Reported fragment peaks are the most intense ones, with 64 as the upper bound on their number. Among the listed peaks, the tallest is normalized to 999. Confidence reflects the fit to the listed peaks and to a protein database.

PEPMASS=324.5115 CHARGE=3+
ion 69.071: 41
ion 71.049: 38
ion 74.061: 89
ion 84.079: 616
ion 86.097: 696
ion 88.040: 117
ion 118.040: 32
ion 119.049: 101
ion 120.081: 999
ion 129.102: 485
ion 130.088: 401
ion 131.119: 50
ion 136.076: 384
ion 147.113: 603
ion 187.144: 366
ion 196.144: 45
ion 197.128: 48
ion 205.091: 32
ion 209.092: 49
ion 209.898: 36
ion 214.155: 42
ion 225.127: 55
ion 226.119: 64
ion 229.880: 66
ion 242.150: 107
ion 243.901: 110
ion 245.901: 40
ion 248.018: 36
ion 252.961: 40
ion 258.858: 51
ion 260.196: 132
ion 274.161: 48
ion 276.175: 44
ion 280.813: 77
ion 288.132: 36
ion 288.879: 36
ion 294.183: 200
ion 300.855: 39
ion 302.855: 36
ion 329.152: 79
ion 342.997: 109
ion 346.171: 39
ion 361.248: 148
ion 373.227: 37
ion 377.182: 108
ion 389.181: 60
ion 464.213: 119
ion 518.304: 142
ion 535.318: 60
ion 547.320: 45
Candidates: {"DKYGFTIK": "good, 90%"}
Molecular formula: C46H70N10O13
Backbone bonds with an ion: 4 of 7
Protein match: Amino acid ABC transporter, amino acid-binding protein/permease protein (SP_1241, A0A0H2UQ91)
Position in protein: 150-157
Organism: Streptococcus pneumoniae
Residues whose order the peaks leave open: D1-G4
Ions assigned:
- 74.061: y1++
- 84.079: imm K-NH3
- 86.097: imm L/I
- 88.040: a1+
- 120.081: imm F
- 129.102: y1-H2O+
- 130.088: y1-NH3+
- 136.076: imm Y
- 147.113: y1+
- 226.119: b2-H2O+
- 260.196: y2+
- 274.161: y5-H2O++
- 361.248: y3+
- 389.181: b3-H2O+
- 464.213: b4+
- 547.320: y5-H2O+

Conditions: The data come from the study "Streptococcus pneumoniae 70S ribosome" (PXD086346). Species of origin: Streptococcus pneumoniae TIGR4. The study checks for ribosomal protein bL27 and its N-terminal processing in purified 70S ribosomes of Streptococcus pneumoniae. Ribosomes from wild-type TIGR4 are compared with those from a TIGR4 mutant lacking the Prp protease, one run each. Proteins were subjected to digestion with trypsin. Acquisition instrument: Q Exactive HF.